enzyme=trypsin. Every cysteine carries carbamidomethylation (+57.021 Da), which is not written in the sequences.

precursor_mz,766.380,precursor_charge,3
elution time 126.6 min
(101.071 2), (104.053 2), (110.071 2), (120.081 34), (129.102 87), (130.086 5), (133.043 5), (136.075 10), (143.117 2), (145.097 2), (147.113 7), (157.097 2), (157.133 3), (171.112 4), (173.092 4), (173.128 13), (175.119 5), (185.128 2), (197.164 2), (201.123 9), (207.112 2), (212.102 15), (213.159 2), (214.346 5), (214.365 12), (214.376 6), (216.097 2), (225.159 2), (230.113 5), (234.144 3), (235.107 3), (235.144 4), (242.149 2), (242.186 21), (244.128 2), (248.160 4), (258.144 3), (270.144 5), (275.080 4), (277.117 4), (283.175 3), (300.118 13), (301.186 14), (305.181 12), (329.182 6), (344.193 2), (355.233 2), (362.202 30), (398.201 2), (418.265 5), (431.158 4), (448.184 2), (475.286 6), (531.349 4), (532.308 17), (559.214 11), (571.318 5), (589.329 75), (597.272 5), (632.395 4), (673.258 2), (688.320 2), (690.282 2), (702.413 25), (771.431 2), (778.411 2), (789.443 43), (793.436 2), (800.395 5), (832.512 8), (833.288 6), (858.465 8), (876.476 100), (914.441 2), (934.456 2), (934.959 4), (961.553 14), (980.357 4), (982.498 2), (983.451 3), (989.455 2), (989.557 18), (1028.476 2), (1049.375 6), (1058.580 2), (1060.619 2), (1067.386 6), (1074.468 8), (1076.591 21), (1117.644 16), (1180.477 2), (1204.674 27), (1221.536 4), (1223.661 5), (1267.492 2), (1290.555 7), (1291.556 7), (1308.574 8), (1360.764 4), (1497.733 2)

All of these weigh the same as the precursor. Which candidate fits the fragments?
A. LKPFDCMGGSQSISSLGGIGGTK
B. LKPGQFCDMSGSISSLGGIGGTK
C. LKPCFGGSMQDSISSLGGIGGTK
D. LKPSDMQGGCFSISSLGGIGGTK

Choose D, LKPSDMQGGCFSISSLGGIGGTK. The number of matched b and y ions is 17 for A, 16 for B, 16 for C and 21 for D.

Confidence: 0.99
Identified fragments:
Imm-Q: 101.071
Imm-M: 104.053
Imm-F: 120.081
y1-H2O: 129.102
y1-NH3: 130.086
Imm-C(cam): 133.043
int(LG-CO): 143.117
y1: 147.113
int(LG): 171.112
y4-NH3++: 173.092
int(SI-CO): 173.128
int(SI): 201.123
int(FS-CO): 207.112
int(GGT): 216.097
b2-NH3: 225.159
int(FS): 235.107
b2: 242.186
y2: 248.160
y6-NH3++: 258.144
int(GGC): 275.080
int(PSD): 300.118
y3: 305.181
int(IGGT): 329.182
y4-H2O: 344.193
y4: 362.202
int(PSDM): 431.158
y5: 475.286
y6: 532.308
int(PSDMQ): 559.214
y7-H2O: 571.318
y7: 589.329
y8: 702.413
y9-H2O: 771.431
y9: 789.443
b7: 800.395
y10-H2O: 858.465
y10: 876.476
b9: 914.441
y11: 989.557
y21++: 1028.476
y12-H2O: 1058.580
b10: 1074.468
y12: 1076.591
b11: 1221.536
y13: 1223.661
b12-H2O: 1290.555
b12-H2O isotope: 1291.556
b12: 1308.574
y16: 1497.733